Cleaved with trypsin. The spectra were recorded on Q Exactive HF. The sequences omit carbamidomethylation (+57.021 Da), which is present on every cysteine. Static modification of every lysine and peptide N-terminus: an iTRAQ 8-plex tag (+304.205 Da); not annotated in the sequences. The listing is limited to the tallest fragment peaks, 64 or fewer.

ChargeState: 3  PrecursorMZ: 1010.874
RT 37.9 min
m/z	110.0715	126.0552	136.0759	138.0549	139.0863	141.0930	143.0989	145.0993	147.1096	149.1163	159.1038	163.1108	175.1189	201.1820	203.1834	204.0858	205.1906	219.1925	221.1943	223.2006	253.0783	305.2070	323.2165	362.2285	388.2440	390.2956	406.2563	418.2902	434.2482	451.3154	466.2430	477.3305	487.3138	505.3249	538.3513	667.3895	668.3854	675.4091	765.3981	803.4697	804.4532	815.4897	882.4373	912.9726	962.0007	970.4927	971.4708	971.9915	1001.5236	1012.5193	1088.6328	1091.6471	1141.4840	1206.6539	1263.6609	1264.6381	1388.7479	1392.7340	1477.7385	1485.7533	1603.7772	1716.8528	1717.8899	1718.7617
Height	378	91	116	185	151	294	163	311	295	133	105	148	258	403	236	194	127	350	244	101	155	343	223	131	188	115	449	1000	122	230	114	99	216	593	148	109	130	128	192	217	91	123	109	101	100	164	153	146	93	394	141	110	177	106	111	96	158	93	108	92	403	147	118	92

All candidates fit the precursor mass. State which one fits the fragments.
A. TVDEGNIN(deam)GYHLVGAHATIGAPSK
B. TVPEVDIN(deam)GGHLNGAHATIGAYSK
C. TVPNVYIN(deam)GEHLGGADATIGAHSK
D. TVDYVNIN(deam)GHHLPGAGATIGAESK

C; TVPNVYIN(deam)GEHLGGADATIGAHSK. The number of matched b and y ions is 6 for A, 5 for B, 17 for C and 6 for D.

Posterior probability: 99%
Marked peaks:
- 505.3249: b2
- 406.2563: b1
- 110.0715: Imm-H
- 451.3154: y1
- 803.4697: y5
- 487.3138: b2-H2O
- 765.3981: b11^2+
- 970.4927: y17^2+
- 1388.7479: y12
- 538.3513: y2
- 971.9915: b16^2+
- 1088.6328: y8
- 675.4091: y3
- 815.4897: b5
- 136.0759: Imm-Y
- 1263.6609: y22^2+
- 1091.6471: b7
- 1206.6539: b8
- 912.9726: y16^2+
- 477.3305: a2
- 1392.7340: b10